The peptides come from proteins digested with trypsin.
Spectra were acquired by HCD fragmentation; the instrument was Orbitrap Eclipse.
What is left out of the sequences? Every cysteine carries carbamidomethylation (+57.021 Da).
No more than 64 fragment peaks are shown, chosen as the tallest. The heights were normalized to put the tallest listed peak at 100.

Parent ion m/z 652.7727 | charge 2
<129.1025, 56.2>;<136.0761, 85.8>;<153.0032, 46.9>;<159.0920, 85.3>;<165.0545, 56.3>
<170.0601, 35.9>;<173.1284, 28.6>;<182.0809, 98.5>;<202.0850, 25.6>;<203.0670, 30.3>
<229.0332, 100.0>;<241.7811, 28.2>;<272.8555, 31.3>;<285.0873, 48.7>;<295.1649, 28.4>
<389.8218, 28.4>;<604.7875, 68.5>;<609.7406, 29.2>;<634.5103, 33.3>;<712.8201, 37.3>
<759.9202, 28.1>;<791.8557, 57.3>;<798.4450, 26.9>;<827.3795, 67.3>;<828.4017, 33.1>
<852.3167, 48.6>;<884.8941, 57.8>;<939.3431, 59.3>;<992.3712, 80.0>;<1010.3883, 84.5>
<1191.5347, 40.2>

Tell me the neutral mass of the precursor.
1303.531 Da, which is the difference m/z − 1.00728 multiplied by 2.

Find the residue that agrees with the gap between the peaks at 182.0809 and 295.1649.
Between the peaks lies a gap of 113.0840, matching leucine or isoleucine (L/I), for which the residue mass is 113.0841.

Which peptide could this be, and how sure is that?
SDAYDHYSAIY
Assignment confidence: secure

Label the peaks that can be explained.
imm. Y: 136.0761
y1: 182.0809
b2: 203.0670
y2: 295.1649
b7: 852.3167
b8: 939.3431
b9-H2O: 992.3712
b9: 1010.3883

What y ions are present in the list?
y1 and y2.

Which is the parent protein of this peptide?
Serine/threonine-protein kinase SIK3 (SIK3, Q9Y2K2), residues 369 to 379.

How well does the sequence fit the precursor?
Compared with the calculated m/z (652.7751), the error amounts to -3.7 ppm.

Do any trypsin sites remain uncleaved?
No site was missed.